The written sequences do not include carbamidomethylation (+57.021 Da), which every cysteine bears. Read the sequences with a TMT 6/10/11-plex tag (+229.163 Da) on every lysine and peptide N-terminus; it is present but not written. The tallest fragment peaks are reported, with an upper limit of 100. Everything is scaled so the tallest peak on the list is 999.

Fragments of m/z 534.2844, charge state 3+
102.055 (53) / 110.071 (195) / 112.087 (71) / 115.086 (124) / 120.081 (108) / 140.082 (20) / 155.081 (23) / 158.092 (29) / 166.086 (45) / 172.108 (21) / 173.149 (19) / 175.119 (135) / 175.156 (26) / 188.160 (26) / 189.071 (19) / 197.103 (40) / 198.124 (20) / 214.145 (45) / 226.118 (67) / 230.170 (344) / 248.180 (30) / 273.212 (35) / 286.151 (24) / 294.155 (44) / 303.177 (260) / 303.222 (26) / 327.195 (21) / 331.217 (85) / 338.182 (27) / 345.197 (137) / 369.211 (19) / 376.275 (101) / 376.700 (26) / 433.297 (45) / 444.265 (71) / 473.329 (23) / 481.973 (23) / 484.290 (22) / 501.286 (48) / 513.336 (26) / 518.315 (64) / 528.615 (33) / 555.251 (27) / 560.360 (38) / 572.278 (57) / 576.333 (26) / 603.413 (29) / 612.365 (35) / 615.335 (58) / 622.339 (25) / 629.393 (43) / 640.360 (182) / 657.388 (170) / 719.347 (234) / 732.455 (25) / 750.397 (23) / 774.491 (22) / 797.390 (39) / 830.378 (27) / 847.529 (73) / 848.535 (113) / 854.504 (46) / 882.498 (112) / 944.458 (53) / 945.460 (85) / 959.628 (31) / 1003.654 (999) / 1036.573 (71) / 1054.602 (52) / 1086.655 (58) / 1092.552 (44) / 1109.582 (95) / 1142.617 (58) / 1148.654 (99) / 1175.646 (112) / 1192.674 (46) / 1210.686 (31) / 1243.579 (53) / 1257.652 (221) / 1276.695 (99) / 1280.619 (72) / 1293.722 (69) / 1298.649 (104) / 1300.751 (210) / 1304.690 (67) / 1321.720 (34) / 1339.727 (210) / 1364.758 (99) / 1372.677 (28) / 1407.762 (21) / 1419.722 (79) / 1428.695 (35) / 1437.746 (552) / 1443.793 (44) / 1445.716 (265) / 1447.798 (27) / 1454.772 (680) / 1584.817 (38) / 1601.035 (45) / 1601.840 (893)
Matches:
1) DVGRPQPGRENF (high, 99%)
Molecular formula: C66[13C]4H110N21[15N]O21
Precursor mass error: -0.4 ppm
Explained intensity: 22%
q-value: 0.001
Protein: Transgelin-2 (TAGLN2, P37802)
Location: 41-52
Neutral mass: 1599.831 Da
Termini: one end was not made by the enzyme
Order not shown by the fragments: P5-Q6, P7-G8
Matched peaks: 102.055 [immonium E]; 112.087 [immonium R-NH3]; 120.081 [immonium F]; 166.086 [y1]; 230.170 [tag ion]; 345.197 [b1]; 369.211 [b5-NH3++]; 444.265 [b2]; 501.286 [b3]; 629.393 [a4]; 640.360 [b4-NH3]; 657.388 [b4]; 719.347 [y6]; 830.378 [y7-NH3]; 854.504 [a6]; 882.498 [b6]; 944.458 [y8]; 1036.573 [b8]; 1175.646 [b9-NH3]; 1192.674 [b9]; 1293.722 [a10]; 1304.690 [b10-NH3]; 1321.720 [b10]

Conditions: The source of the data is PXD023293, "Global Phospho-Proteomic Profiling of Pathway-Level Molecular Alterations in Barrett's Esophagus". Derived from Homo sapiens. Experimental condition: material: esophageal biopsy; multiplexed: Barrett's esophagus, paired adjacent normal and non-Barrett's control biopsies. The proteins had been digested by trypsin. Instrument used: Q Exactive HF-X. Fragment m/z values are singly charged equivalents where a charge could be assigned, and as recorded otherwise.